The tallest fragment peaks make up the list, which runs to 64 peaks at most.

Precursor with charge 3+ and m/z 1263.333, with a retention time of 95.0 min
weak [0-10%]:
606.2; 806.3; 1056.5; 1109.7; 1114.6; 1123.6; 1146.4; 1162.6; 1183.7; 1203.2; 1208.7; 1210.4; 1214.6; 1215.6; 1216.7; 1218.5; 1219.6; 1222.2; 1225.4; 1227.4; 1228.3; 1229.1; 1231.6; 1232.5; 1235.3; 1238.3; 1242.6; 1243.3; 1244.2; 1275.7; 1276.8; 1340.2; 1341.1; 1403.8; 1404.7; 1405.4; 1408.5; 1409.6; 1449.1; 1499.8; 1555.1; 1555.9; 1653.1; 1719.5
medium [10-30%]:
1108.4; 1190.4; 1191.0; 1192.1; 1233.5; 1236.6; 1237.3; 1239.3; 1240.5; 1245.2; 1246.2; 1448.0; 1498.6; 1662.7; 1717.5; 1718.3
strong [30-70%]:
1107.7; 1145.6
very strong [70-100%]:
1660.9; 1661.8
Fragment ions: 1056.5 [y8], 1191.0 [y21(2+)], 1275.7 [y23(2+)], 1340.2 [y24(2+)], 1404.7 [y26(2+)], 1448.0 [y27(2+)], 1498.6 [y28(2+)], 1555.1 [y29(2+)], 1660.9 [y31(2+)], 1107.7 [y31(3+)], 1717.5 [y32(2+)], 1145.6 [y32(3+)], 1109.7 [b12], 1123.6 [b23(2+)]
Likeliest peptide: AGLILPDLTSGAEGLPVSLVNDIDGEKGPPYFTYLR
Assignment confidence: high
Modifications: none
Bond coverage: 11 of 35
Observed mass: 3786.977 Da

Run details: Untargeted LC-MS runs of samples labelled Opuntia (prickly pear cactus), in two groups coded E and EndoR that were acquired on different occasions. The enzyme used for digestion was trypsin. Fragmentation: CID. Low-resolution MS/MS; allow 0.5 m/z on fragment masses.